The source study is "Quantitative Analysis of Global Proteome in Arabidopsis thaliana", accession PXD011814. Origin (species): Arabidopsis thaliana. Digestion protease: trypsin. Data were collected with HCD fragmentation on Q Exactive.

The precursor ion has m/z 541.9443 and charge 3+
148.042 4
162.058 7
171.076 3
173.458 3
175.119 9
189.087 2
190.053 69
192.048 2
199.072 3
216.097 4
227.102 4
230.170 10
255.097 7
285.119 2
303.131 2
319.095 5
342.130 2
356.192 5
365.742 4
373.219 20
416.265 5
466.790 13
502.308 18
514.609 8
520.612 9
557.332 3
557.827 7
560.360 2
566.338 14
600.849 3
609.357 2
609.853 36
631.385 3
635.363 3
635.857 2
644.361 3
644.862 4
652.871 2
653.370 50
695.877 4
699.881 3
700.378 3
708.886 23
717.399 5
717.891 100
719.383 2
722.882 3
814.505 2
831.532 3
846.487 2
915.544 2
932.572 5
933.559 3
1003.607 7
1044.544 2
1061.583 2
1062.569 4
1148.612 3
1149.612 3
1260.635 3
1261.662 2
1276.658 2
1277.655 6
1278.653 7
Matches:
  [Acetyl]-M[Oxidation]ESSQATTK[TMT6plex]PTR (99%)
Precursor error: -1.6 ppm | Matched intensity: 82% | Source protein: Probable histone H2A.5 (At5g27670, Q94F49) | Protein positions: 1-12 | Neutral mass: 1622.811 Da | Order not shown by the fragments: P10-T11
Fragment ions:
a1: 162.06
y1: 175.12
b1: 190.05
int. SQ: 216.10
cleaved tag: 230.17
b2-CH4SO: 255.10
int. SSQ-H2O: 285.12
int. SSQ: 303.13
b2: 319.10
b3-CH4SO: 342.13
y3-NH3: 356.19
y4++: 365.74
y3: 373.22
y5++: 416.27
y6++: 466.79
y7++: 502.31
precursor-CH4SO+++: 520.61
y8-H2O++: 557.33
y8-NH3++: 557.83
int. TTK[TMT6plex]: 560.36
y8++: 566.34
y9-H2O++: 600.85
y9++: 609.85
y10-H2O++: 644.36
y10-NH3++: 644.86
y10++: 653.37
y11-H2O++: 708.89
y11++: 717.89
y5-NH3: 814.51
y5: 831.53
y6-NH3: 915.54
y6: 932.57
y7: 1003.61